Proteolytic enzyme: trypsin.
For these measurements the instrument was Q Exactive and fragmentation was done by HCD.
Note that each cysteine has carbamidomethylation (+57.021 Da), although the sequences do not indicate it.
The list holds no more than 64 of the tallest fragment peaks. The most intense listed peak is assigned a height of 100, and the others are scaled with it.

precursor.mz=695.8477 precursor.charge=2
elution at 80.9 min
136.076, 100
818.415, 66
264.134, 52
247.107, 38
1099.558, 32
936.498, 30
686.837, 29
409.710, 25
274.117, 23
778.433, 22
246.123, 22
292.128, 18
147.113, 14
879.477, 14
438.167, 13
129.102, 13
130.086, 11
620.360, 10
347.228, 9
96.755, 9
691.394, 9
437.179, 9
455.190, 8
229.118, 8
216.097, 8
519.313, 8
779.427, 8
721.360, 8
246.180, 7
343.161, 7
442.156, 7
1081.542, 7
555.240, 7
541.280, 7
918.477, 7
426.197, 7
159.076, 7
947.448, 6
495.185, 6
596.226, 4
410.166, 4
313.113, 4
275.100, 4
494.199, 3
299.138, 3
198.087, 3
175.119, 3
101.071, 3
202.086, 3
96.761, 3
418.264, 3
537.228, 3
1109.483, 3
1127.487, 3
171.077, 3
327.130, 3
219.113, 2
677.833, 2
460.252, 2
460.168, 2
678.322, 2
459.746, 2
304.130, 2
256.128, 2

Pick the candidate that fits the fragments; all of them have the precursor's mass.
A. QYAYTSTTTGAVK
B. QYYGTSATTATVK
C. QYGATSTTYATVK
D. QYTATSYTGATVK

Answer B: QYYGTSATTATVK. For the b and y ions, the match counts are 4 for A, 13 for B, 6 for C and 6 for D.

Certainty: 99%
Assigned peaks:
- 147.113: y1
- 246.180: y2
- 347.228: y3
- 418.264: y4
- 519.313: y5
- 620.360: y6
- 691.394: y7
- 778.433: y8
- 879.477: y9
- 936.498: y10
- 1099.558: y11
- 292.128: b2
- 455.190: b3
- 129.102: y1-18
- 130.086: y1-17
- 918.477: y10-18
- 459.746: y10-18^2
- 1081.542: y11-18
- 541.280: y11-18^2
- 274.117: b2-18
- 275.100: b2-17
- 437.179: b3-18
- 438.167: b3-17
- 494.199: b4-18
- 495.185: b4-17
- 596.226: b5-17
- 1127.487: b11-18
- 101.071: a1
- 264.134: a2
- 686.837: p-18^2
- 159.076: int GT
- 299.138: int YY-28
- 327.130: int YY
- 136.076: immonium Y